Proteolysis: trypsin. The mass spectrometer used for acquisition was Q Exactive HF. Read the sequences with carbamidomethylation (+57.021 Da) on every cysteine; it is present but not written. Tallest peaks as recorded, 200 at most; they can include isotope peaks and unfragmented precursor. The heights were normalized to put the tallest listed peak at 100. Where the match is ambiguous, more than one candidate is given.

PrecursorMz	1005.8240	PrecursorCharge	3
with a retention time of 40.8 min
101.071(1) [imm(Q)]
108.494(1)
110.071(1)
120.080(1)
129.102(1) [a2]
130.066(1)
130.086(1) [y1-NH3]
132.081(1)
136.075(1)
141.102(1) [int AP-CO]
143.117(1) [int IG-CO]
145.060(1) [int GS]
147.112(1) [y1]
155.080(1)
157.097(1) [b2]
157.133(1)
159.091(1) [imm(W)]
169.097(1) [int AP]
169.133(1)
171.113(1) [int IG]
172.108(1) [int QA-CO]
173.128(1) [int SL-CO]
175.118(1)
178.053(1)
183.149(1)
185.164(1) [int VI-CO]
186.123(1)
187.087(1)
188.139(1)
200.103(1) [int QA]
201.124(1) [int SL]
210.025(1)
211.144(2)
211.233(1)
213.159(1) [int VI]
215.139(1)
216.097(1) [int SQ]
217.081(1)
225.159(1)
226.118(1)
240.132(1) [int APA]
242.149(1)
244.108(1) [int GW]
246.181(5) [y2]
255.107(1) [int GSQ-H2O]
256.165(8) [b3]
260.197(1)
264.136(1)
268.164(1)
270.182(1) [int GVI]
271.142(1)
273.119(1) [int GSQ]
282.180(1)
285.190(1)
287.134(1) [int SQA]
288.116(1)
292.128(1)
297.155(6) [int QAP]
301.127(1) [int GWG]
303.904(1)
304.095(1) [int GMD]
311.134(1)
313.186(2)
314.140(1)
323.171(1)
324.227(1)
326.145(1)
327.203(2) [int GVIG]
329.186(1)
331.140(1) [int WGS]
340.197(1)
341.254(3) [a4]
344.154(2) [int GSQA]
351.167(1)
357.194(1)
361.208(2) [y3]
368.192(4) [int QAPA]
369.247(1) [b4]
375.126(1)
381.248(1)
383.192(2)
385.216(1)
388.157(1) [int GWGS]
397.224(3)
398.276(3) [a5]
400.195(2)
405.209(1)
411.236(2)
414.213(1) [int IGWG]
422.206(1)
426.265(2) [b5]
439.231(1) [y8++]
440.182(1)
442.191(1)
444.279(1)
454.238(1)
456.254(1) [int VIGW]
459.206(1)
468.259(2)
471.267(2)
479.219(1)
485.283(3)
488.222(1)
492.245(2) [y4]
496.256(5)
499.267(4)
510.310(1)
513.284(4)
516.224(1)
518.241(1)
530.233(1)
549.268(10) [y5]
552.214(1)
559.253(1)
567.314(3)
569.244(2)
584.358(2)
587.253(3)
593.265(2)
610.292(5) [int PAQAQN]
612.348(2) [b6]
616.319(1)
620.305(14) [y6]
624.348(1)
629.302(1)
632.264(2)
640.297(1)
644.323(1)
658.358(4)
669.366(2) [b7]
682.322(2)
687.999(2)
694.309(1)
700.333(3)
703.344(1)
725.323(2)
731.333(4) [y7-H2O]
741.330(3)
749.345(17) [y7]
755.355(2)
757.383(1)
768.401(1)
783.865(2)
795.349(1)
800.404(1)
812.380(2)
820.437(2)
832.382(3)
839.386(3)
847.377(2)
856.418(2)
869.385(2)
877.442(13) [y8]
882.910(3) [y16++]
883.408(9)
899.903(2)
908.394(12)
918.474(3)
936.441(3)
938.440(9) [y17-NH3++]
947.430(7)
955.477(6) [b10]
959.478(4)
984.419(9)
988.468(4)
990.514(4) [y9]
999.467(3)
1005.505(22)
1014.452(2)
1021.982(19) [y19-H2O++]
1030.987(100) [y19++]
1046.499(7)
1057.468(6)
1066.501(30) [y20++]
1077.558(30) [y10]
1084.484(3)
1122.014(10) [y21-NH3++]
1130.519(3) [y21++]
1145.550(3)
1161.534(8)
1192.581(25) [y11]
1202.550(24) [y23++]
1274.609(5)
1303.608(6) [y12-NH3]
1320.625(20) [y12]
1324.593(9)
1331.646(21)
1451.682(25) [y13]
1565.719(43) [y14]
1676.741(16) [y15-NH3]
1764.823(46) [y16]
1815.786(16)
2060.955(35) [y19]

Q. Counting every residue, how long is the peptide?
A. 29 residues long.

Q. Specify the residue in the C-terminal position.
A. The residue is lysine (K).

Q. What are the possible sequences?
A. VGVIGWGSQAPAQAQNMQDSLKEAGMDVK
ID confidence: very strong

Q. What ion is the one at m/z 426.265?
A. For m/z 426.265, the assignment is b5: the first 5 residues (VGVIG), charge 1+.

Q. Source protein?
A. Acetohydroxy-acid reductoisomerase (PPAR00522_LOCUS1196, A0A7S0UNF4, Polytomella parva), residues 91 to 119.

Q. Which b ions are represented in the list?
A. b2, b3, b4, b5, b6, b7 and b10.

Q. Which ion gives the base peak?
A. Peak at m/z 1030.987, assigned y19++: the last 19 residues (PAQAQNMQDSLKEAGMDVK), charge 2+.